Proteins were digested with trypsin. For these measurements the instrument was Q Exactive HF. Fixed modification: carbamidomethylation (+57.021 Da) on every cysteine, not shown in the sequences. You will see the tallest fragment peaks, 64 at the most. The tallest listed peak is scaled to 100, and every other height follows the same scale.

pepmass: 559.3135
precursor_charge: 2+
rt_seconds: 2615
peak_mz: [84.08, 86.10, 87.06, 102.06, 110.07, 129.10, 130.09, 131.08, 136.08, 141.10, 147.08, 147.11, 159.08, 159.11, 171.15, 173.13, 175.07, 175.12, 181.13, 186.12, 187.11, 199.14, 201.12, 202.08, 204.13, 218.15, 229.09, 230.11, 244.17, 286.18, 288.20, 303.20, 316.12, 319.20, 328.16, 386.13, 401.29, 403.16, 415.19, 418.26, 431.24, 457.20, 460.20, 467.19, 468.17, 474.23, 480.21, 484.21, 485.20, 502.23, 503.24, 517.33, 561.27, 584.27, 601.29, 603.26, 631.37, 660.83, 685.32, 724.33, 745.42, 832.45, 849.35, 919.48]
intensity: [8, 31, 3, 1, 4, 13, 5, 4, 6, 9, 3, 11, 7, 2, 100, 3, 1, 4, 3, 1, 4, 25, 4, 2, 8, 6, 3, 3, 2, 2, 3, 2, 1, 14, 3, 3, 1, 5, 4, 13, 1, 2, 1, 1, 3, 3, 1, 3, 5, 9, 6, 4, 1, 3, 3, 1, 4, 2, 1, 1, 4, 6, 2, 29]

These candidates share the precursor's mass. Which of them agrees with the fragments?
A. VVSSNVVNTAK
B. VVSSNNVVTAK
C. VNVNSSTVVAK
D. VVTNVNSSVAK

Answer: B
The b and y ion matches total 9 for A, 12 for B, 4 for C and 4 for D.

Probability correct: 0.99
Annotation: [(84.08, "immonium K-17"), (87.06, "immonium N"), (129.10, "y1-18"), (130.09, "y1-17"), (147.08, "SS-28 internal"), (147.11, "y1"), (159.11, "VS-28 internal"), (171.15, "a2"), (175.07, "SS internal"), (181.13, "b2-18"), (187.11, "VS internal"), (199.14, "b2"), (201.12, "y2-17"), (202.08, "SN internal"), (218.15, "y2"), (229.09, "NN internal"), (286.18, "b3"), (316.12, "SNN internal"), (319.20, "y3"), (328.16, "NNV internal"), (403.16, "SSNN internal"), (415.19, "SNNV internal"), (418.26, "y4"), (517.33, "y5"), (584.27, "b6-17"), (601.29, "b6"), (631.37, "y6"), (745.42, "y7"), (832.45, "y8"), (919.48, "y9")]